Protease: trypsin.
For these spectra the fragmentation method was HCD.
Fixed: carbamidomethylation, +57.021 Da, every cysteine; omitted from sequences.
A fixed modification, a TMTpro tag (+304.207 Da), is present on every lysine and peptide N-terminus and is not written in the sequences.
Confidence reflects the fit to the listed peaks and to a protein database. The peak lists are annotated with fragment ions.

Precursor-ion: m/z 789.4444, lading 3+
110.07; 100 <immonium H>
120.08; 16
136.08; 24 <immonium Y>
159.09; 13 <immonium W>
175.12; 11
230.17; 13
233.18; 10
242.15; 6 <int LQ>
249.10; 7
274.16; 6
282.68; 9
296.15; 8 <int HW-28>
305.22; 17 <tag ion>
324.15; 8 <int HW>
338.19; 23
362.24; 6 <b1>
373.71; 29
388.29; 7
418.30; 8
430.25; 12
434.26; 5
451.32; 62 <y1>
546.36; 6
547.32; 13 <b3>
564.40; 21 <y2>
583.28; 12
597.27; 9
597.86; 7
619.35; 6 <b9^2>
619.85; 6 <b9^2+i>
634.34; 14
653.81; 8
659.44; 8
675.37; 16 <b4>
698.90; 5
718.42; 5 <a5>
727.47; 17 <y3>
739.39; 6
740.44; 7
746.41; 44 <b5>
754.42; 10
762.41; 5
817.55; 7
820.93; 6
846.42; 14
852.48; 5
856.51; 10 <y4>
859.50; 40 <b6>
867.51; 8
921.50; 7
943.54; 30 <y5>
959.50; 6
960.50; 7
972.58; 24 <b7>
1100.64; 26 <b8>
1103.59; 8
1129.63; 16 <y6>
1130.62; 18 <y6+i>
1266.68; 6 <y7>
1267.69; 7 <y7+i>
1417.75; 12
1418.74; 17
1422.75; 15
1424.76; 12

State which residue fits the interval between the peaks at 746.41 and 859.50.
Here the gap is 113.09, a match for leucine or isoleucine (L/I) with its residue mass of 113.08.

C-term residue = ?
Lysine, i.e. K.

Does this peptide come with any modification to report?
No, there is none to report.

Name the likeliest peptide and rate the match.
GGQQALLQHWSEYIK, probability 99%

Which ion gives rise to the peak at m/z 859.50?
m/z 859.50 is due to b6, that is, the first 6 residues (GGQQAL), charge 1+.